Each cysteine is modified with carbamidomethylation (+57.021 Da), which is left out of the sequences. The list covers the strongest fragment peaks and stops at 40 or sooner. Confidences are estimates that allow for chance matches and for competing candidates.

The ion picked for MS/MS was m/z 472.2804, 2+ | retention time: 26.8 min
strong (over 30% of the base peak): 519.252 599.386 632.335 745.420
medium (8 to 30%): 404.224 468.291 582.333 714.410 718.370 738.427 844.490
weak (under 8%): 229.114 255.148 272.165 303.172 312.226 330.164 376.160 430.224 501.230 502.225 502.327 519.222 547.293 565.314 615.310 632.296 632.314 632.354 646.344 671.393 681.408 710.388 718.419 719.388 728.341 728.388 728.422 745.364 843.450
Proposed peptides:
  VVLIDTAGR	firm
PTMs: none
Monoisotopic mass: 942.5498 Da
Backbone bonds with an ion: 5 of 8
Explained peaks: 312.226: b3+ | 330.164: int IDT | 404.224: y4+ | 502.225: y5-NH3+ | 519.252: y5+ | 615.310: y6-NH3+ | 632.335: y6+ | 728.388: y7-NH3+ | 745.420: y7+ | 844.490: y8+

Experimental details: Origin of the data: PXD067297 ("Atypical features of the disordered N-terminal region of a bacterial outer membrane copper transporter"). The sample is from Caulobacter vibrioides NA1000. Recorded for this sample: strain: NA1000; medium: PYE. Protease used: trypsin. Instrument: timsTOF Pro.